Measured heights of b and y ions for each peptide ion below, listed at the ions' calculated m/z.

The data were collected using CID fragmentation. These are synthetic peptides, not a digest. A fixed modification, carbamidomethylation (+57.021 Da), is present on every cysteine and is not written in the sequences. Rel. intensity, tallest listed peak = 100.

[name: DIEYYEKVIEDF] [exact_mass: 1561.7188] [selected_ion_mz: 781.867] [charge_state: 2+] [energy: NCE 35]
mass	rel_int	label
229.1183	2	b2
281.1132	19	y2
358.1609	15	b3
410.1558	22	y3
520.7504	1	b8^2
521.2242	11	b4
523.2399	15	y4
577.2924	9	b9^2
622.3083	9	y5
641.8137	10	b10^2
667.8112	6	y10^2
684.2875	11	b5
699.3272	34	b11^2
750.4033	17	y6
813.3301	14	b6
879.4458	16	y7
941.4251	9	b7
1040.4935	49	b8
1042.5092	24	y8
1153.5775	100	b9
1205.5725	12	y9
1282.6201	50	b10
1334.6151	6	y10
1397.6471	11	b11

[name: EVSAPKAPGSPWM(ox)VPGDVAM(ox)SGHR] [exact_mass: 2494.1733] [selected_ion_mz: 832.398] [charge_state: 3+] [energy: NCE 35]
mass	rel_int	label
369.1993	6	y3
387.1874	3	b4
456.2314	4	y4
473.2140	1	y9^2
484.2402	3	b5
521.7404	38	y10^2
571.2746	5	y11^2
603.2668	3	y5
604.3090	9	b12^2
612.3351	2	b6
644.7923	4	y12^2
674.3039	10	y6
677.8267	31	b13^2
683.3723	10	b7
727.3608	17	b14^2
737.8319	3	y13^2
773.3723	10	y7
775.8872	5	b15^2
780.4250	2	b8
786.3583	16	y14^2
804.3979	7	b16^2
861.9114	1	b17^2
888.3992	7	y8
906.9114	10	y17^2
911.4456	3	b18^2
924.4785	12	b10
942.4300	3	y18^2
945.4207	8	y9
946.9642	3	b19^2
1006.4775	1	y19^2
1020.4819	2	b20^2
1021.5313	2	b11
1042.4735	100	y10
1055.0039	19	y20^2
1063.9979	2	b21^2
1092.5087	1	b22^2
1134.0385	10	y22^2
1141.5419	11	y11
1161.0381	2	b23^2
1183.5726	1	y23^2
1207.6106	4	b12
1288.5773	2	y12
1354.6460	2	b13
1453.7144	12	b14

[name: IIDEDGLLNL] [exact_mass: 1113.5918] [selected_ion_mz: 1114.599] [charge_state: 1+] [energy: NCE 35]
mass	rel_int	label
342.2024	2	b3
359.2289	2	y3
471.2449	2	b4
529.3344	11	y5
586.2719	10	b5
643.2933	33	b6
644.3614	4	y6
756.3774	82	b7
773.4039	3	y7
869.4615	100	b8
888.4309	7	y8
983.5044	75	b9
1001.5150	4	y9

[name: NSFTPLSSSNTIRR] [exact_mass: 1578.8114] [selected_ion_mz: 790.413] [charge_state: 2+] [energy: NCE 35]
mass	rel_int	label
331.2201	16	y2
349.1506	41	b3
417.2330	5	y7^2
444.3041	7	y3
450.1983	32	b4
460.7491	5	y8^2
545.3518	9	y4
547.2511	5	b5
565.8174	100	y10^2
616.3413	45	y11^2
659.3947	32	y5
660.3351	11	b6
689.8755	48	y12^2
703.3572	7	b13^2
733.3915	45	y13^2
746.4268	25	y6
747.3672	16	b7
833.4588	7	y7
834.3992	7	b8
920.4908	16	y8
921.4312	7	b9
1033.5748	5	y9
1035.4741	2	b10
1130.6277	45	y10
1231.6753	7	y11
1378.7438	2	y12
1405.7070	55	b13